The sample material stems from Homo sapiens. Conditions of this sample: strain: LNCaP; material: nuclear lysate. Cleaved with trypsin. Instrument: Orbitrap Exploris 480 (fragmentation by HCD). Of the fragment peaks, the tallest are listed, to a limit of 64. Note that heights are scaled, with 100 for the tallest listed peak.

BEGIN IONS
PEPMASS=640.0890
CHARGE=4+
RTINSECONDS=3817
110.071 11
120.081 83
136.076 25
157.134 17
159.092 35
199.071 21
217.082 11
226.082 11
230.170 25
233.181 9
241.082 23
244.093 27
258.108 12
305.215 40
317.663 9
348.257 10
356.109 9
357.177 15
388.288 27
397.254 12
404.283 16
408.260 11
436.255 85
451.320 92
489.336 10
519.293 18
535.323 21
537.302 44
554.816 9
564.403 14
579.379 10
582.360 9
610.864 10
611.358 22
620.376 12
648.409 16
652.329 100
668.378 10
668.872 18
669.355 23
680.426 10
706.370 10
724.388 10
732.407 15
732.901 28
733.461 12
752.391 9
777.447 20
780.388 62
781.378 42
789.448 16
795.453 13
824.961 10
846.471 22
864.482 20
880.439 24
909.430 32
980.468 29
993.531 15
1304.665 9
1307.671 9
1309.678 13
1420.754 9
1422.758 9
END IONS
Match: [TMTpro]-MTDQEAIQDLWQ[Deamidated]WRK[TMTpro]
Match probability: 90%
Next best: [TMTpro]-MTDQEAIQ[Deamidated]DLWQWRK[TMTpro] [5%]
Modified residues: a TMTpro tag on the N-terminus, deamidation on Q12 and a TMTpro tag on K15
Cleavages seen: 12 of 14
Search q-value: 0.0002
Protein: Nucleophosmin (NPM1, P06748)
Neutral mass: 2556.327 Da
Order taken from the database: W11-Q12, W13-R14
Peak identities (top candidate):
mz,ion
451.32,y1
397.25,y3²⁺
554.82,y5²⁺
611.36,y6²⁺
668.87,y7²⁺
732.90,y8²⁺
789.45,y9²⁺
824.96,y10²⁺
436.26,b1
537.30,b2
652.33,b3
780.39,b4
909.43,b5
980.47,b6
724.39,y8-NH3²⁺
519.29,b2-H2O
408.26,a1
752.39,a4
199.07,internal TD-H2O
217.08,internal TD
244.09,internal DQ
258.11,internal QE
357.18,internal IQD
159.09,Imm-W
305.22,whole tag